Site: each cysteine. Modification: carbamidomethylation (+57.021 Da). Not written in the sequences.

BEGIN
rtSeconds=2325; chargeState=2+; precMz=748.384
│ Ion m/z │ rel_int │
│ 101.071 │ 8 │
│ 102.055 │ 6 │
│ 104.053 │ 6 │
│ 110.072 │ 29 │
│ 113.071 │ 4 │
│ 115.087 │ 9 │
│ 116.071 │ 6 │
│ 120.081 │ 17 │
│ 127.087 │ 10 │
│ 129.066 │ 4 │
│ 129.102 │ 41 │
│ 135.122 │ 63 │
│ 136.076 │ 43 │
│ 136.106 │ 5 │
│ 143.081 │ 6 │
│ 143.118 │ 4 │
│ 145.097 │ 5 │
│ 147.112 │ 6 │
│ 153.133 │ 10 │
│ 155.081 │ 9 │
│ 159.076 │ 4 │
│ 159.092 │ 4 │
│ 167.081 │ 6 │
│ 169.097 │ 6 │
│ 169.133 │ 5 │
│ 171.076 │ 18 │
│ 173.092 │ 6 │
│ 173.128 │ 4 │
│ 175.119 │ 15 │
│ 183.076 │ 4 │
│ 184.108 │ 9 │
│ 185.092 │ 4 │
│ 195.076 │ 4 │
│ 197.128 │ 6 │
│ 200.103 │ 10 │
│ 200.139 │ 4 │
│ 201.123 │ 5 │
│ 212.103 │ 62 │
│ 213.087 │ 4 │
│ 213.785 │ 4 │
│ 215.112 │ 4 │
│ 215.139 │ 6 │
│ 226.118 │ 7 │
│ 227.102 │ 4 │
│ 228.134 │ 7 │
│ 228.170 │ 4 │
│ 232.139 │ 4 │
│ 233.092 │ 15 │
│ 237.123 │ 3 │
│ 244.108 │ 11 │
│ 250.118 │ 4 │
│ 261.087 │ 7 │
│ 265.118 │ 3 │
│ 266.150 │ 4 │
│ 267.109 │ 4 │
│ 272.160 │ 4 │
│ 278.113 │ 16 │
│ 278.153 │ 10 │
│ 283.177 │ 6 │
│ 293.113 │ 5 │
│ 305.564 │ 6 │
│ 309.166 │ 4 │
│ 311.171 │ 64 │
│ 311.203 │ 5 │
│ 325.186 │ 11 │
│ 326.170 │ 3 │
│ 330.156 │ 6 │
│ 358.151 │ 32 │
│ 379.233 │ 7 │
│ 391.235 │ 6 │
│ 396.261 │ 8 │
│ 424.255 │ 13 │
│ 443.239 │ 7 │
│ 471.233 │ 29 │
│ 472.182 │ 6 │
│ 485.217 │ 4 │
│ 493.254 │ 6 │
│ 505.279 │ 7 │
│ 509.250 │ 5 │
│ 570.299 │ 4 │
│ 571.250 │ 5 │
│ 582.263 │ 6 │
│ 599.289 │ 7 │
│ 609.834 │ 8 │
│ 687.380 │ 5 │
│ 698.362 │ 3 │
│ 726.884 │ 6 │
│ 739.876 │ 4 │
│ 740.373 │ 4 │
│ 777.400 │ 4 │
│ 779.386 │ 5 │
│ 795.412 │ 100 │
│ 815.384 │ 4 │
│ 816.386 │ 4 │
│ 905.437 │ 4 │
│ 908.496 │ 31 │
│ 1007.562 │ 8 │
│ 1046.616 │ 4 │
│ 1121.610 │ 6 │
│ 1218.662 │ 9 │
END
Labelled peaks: y7 = 795.41; int. PNV = 311.17; y1-18 = 135.12; imm(Y) = 136.08; y8 = 908.50; y4 = 471.23; b2 = 278.11; int. PNVL = 424.26; int. PVQ = 325.19; y1 = 153.13; y11 = 1218.66; y11(2+) = 609.83; imm(Q) = 101.07; y9 = 1007.56; b2-17 = 261.09; y5 = 599.29; y5-17 = 582.26; y10 = 1121.61; b4-17 = 472.18; y1-17 = 136.11; b5-17 = 571.25; y3 = 311.20; int. PVQC = 485.22; parent-17(2+) 13C = 740.37; y7-18 = 777.40; parent-17(2+) = 739.88; a2 = 250.12; y6 = 698.36
Matches:
1. YNPNVLPVQCTGK(+6.02) (99%)
Modifications: a heavy SILAC label on K13 | Chemical formula: C59[13C]6H104N18O20S | Calculated monoisotopic mass: 1494.7596 Da | Explained intensity: 45% | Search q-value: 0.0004 | Neutral mass: 1494.753 Da | Residues whose order the peaks leave open: Y1-N2, T11-G12

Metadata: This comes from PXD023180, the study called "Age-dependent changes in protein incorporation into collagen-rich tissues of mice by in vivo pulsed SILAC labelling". Organism of origin: Mus musculus. Digestion: trypsin. MS2 fragmentation method: HCD.